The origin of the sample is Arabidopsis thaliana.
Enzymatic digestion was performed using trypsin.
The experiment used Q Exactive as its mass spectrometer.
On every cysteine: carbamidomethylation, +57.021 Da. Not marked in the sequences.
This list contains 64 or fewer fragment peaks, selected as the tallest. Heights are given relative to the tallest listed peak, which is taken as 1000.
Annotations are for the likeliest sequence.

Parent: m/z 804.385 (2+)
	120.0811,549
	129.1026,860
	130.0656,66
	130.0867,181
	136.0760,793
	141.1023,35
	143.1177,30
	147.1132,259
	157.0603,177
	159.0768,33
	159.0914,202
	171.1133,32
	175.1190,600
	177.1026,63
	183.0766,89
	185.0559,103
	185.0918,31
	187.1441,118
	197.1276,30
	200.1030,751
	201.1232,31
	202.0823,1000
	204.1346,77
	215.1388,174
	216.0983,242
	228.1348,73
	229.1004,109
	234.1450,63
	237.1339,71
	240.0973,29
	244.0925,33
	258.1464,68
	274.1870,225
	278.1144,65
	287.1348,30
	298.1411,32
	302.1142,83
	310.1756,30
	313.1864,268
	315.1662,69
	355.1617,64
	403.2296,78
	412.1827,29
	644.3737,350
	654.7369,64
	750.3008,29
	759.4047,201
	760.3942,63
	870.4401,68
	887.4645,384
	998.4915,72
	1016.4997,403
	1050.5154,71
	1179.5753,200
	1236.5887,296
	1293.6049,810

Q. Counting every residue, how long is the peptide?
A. Length: 14 residues.

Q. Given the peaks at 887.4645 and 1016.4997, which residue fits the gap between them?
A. With a residue mass of 129.0426, glutamate (E) matches the gap of 129.0352.

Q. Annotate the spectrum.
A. 136.0760 [immonium Y]; 143.1177 [internal LG-CO]; 171.1133 [internal LG]; 175.1190 [y1]; 185.0559 [b2-NH3]; 202.0823 [b2]; 216.0983 [internal QD-CO]; 228.1348 [internal NL]; 244.0925 [internal QD]; 274.1870 [y2]; 278.1144 [internal GGY]; 298.1411 [b3-NH3]; 315.1662 [b3]; 355.1617 [b4-NH3]; 403.2296 [y3]; 412.1827 [b5-NH3]; 644.3737 [y5]; 759.4047 [y6]; 870.4401 [y7-NH3]; 887.4645 [y7]; 998.4915 [y8-H2O]; 1016.4997 [y8]; 1179.5753 [y9]; 1236.5887 [y10]; 1293.6049 [y11]

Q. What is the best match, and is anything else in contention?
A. SNLGGYEQDQLEVR
Estimated probability: 99%

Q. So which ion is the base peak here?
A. m/z 202.0823: b2, the first 2 residues (SN), charge 1+.